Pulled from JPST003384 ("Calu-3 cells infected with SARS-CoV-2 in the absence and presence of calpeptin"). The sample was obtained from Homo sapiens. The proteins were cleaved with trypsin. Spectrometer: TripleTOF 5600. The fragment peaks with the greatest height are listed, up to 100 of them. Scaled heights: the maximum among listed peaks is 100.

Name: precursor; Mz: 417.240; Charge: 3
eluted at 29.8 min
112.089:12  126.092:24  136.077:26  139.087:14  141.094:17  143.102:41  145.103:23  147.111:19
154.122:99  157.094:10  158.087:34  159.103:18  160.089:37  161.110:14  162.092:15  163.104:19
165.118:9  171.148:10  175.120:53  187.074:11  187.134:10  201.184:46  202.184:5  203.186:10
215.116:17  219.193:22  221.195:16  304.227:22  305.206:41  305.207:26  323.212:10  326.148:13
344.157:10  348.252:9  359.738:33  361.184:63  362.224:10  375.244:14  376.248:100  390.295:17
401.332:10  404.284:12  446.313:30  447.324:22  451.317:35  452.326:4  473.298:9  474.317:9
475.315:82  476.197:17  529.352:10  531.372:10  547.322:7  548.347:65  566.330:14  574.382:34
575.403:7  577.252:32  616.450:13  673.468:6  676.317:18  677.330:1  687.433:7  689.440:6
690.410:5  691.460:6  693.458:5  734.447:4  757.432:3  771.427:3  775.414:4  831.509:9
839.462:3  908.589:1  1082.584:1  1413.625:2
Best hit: [iTRAQ8plex]-AVVVTDGER 0.99
PTMs: an iTRAQ 8-plex tag on the N-terminus
Theoretical neutral mass: 1248.6981 Da
Matched intensity: 29%
Bonds covered: 6 of 8
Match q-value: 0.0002
Annotated peaks: b(1)+ at 376.248, b(2)+ at 475.315, y(3)+ at 361.184, y(1)+ at 175.120, b(3)+ at 574.382, y(5)+ at 577.252, a(2)+ at 447.324, y(6)+ at 676.317, y(3)-NH3+ at 344.157, a(1)+ at 348.252, b(4)+ at 673.468